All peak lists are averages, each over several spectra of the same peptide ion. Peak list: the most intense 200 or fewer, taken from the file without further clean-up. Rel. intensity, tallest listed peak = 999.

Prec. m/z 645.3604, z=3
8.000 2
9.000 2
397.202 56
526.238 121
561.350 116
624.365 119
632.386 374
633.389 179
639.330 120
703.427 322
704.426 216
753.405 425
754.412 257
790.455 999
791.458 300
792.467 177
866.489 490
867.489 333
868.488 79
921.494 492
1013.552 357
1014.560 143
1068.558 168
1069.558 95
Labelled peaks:
561.350,y5
632.386,y6 +A
703.427,y7 +A
790.455,y8 +S
921.494,y9 +M
1068.558,y10 +F
624.365,b6
753.405,b7 +E
866.489,b8 +I
1013.552,b9 +F
397.202,int(PDLA)
526.238,int(PDLAE)
639.330,int(PDLAEI)
633.389,y6 13C
704.426,y7 13C
754.412,b7 13C
791.458,y8 13C
792.467,y8 13C2
867.489,b8 13C
868.488,b8 13C2
1014.560,b9 13C
1069.558,y10 13C
Peptide call: KVPDLAEIFMSAATSLLK
Chance of being right: 90%
Runners-up: nothing close
Elemental formula: C88H148N20O26S | Bond coverage: 8 of 17 | Order not shown by the fragments: K1-A6, T14-K18

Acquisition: Species sampled: Zea mays. How were the ions fragmented? By CID.